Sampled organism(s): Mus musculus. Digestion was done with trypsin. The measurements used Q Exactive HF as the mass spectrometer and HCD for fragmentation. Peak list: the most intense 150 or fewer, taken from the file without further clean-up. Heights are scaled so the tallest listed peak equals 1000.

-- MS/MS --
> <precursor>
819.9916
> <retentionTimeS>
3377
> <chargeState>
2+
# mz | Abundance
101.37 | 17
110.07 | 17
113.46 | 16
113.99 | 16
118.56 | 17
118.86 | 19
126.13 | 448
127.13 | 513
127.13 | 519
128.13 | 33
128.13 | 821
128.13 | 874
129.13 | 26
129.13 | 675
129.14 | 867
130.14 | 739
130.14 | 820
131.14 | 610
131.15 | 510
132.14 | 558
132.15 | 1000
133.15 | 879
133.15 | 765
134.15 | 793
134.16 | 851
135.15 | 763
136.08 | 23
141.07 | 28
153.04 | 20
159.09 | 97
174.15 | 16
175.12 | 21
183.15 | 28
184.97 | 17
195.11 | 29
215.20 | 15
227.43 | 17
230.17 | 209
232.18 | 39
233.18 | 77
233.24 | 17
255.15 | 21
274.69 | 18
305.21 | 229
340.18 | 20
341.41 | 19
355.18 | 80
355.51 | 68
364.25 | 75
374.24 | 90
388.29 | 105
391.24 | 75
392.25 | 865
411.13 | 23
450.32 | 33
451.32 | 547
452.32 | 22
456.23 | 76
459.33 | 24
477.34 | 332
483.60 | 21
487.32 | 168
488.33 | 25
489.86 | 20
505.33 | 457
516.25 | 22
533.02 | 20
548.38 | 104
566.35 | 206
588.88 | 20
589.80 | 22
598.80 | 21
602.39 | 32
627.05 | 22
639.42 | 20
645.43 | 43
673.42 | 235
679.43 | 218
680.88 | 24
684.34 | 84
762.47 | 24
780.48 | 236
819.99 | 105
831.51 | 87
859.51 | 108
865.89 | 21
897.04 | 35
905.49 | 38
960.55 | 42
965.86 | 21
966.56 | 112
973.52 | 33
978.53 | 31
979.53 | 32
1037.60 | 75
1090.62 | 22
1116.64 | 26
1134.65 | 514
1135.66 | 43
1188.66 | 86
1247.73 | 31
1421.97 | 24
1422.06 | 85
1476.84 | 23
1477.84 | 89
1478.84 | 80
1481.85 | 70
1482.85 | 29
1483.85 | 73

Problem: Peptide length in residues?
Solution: Length: 9 residues.

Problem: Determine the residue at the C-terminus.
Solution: That is lysine (K).

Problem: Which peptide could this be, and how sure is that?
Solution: (tmtpro)-SIPAWTLDK(tmtpro) (firm)

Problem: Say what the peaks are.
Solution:
* 126.13 = tag reporter
* 127.13 = tag reporter
* 127.13 = tag reporter
* 128.13 = tag reporter
* 128.13 = tag reporter
* 128.13 = tag reporter
* 129.13 = tag reporter
* 129.13 = tag reporter
* 129.14 = tag reporter
* 130.14 = tag reporter
* 130.14 = tag reporter
* 131.14 = tag reporter
* 131.15 = tag reporter
* 132.14 = tag reporter
* 132.15 = tag reporter
* 133.15 = tag reporter
* 133.15 = tag reporter
* 134.15 = tag reporter
* 134.16 = tag reporter
* 135.15 = tag reporter
* 159.09 = immonium W
* 305.21 = tag ion
* 355.18 = internal-PAW
* 364.25 = a1
* 392.25 = b1
* 451.32 = y1
* 452.32 = y1 M+1
* 456.23 = internal-PAWT
* 477.34 = a2
* 487.32 = b2-H2O
* 488.33 = b2-H2O M+1
* 505.33 = b2
* 516.25 = internal-WTLD
* 566.35 = y2
* 602.39 = b3
* 645.43 = a4
* 673.42 = b4
* 679.43 = y3
* 684.34 = internal-PAWTLD
* 762.47 = y4-H2O
* 780.48 = y4
* 819.99 = prec^2
* 831.51 = a5
* 859.51 = b5
* 960.55 = b6
* 966.56 = y5
* 1037.60 = y6
* 1116.64 = y7-H2O
* 1134.65 = y7
* 1135.66 = y7 M+1
* 1188.66 = b8
* 1247.73 = y8

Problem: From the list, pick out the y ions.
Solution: y1, y2, y3, y4, y5, y6, y7 and y8.

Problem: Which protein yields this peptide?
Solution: 2'-5'-oligoadenylate synthase 1A (Oas1a, P11928), residues 7 to 15 (not unique: other genes encoding it, 1).

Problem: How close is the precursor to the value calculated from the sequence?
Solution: The m/z should be 819.9892 in theory, so the error is +3.0 ppm.